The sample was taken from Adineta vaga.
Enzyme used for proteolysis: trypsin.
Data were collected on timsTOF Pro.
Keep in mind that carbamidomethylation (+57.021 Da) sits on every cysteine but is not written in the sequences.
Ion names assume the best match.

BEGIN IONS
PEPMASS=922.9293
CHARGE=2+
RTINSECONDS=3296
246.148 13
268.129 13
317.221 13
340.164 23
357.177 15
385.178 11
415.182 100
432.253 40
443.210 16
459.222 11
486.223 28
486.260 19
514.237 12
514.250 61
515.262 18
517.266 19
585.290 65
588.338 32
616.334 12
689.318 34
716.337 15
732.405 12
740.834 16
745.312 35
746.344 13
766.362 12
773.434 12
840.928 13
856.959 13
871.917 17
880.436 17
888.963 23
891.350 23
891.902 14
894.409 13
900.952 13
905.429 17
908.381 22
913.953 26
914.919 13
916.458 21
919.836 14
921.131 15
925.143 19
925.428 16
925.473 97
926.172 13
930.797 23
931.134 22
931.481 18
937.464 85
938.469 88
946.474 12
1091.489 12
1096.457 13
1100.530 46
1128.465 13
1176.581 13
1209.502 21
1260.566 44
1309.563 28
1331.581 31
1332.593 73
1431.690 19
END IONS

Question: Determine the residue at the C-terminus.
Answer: Lysine [K].

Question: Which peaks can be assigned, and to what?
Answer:
ion	m/z
y3	317.221
y4	432.253
y6	588.338
y8	880.436
y9	937.464
y10	1100.530
y11	1260.566
y12	1331.581
b4	415.182
b5	514.250
b6	585.290
b7	745.312
b8	908.381
b10	1128.465
b3-H2O	268.129
a5	486.260
y9 isotope	938.469

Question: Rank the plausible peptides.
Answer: ADVEVACYGYEGVDAVK
Confidence: confident, 99%
Lower-ranked matches: nothing close

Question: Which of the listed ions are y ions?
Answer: y3, y4, y6, y8, y9, y10, y11 and y12.

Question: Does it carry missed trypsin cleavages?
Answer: Missed sites: 0.

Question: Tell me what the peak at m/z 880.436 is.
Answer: The ion at m/z 880.436 is y8, corresponding to the last 8 residues (YEGVDAVK), charge 1+.

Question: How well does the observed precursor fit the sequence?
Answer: +7.7 ppm, based on a calculated m/z of 922.9222.